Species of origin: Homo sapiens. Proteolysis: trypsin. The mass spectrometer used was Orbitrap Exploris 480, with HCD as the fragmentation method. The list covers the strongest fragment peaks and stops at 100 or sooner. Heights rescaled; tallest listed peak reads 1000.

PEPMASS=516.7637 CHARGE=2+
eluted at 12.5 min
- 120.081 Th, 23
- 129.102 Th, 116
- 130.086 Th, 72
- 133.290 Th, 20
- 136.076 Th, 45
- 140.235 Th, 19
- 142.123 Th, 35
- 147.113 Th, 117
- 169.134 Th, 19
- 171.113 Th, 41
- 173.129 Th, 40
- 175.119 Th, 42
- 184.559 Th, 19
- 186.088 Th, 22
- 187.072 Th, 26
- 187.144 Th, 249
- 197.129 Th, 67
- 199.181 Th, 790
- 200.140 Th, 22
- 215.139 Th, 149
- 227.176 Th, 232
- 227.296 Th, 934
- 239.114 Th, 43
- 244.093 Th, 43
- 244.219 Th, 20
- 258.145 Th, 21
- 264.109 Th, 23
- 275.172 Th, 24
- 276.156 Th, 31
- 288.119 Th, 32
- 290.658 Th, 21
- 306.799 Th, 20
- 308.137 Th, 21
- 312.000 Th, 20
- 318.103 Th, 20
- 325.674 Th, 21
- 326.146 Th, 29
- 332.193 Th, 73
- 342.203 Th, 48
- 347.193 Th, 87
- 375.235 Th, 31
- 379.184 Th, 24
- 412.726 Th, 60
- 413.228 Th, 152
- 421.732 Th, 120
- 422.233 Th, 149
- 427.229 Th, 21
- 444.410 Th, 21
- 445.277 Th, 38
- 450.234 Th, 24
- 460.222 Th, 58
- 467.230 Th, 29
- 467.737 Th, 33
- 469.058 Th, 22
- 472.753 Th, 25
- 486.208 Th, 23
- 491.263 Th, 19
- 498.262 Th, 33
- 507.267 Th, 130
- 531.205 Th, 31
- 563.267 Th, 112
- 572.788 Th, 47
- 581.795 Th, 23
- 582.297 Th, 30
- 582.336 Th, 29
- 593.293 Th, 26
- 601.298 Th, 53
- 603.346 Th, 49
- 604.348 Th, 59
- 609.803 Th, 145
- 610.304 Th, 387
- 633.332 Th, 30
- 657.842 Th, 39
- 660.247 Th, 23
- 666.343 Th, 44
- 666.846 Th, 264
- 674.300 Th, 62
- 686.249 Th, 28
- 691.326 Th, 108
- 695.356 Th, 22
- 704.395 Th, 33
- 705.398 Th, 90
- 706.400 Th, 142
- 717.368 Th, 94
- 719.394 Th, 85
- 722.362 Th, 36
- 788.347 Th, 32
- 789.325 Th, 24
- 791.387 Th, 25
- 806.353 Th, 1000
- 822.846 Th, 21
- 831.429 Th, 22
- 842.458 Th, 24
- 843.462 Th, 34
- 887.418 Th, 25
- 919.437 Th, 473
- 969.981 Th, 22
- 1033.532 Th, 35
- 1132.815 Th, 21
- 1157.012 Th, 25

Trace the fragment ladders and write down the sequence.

Precursor m/z = 516.7637, charge = 2+, neutral mass = 1031.513 Da.

y series, C-terminal end first, starting from the mass of water plus a proton (19.018):
y1 147.113: +128.095 = K
y2 276.156: +129.043 = E
y3 347.193: +71.037 = A
y5 563.267: +216.074 = a gap that may be C + L/I, or D + T, or E + S (this step gives no order)
y6 691.326: +128.059 = Q
y7 806.353: +115.027 = D
y8 919.437: +113.084 = L/I
Beyond the last y ion, up to the whole peptide (MH+): 113.08 = L/I

b series (read from the N-terminus; start 1.007, a proton):
b2 227.176: +226.169 = possibly L/I + L/I
b3 342.203: +115.027 = D

These singly charged ions give only part of the sequence: LLDQ[gap 216.074]AEK. L stands for leucine or isoleucine, which have the same mass.

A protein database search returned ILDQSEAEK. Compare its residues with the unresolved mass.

216.074: SE, 216.075 by calculation
Total: 1031.514 Da calculated, 1031.513 Da from the precursor.

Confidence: very high, 99%
Fragment matches: y1-H2O+ at 129.102; y1-NH3+ at 130.086; y1+ at 147.113; a2+ at 199.181; b2+ at 227.176; y2-H2O+ at 258.145; y2+ at 276.156; int. SEA at 288.119; b3+ at 342.203; y3+ at 347.193; y8++ at 460.222; y5+ at 563.267; y6-NH3+ at 674.300; y6+ at 691.326; y7-H2O+ at 788.347; y7-NH3+ at 789.325; y7+ at 806.353; y8+ at 919.437
Further peaks fit a co-eluting peptide: LTIGEGQQHHLGGAK, 3+, precursor 515.94. Ions: b2+ at 215.139; y3+ at 275.172; y4+ at 332.193; y5+ at 445.277; y6+ at 582.336; y7+ at 719.394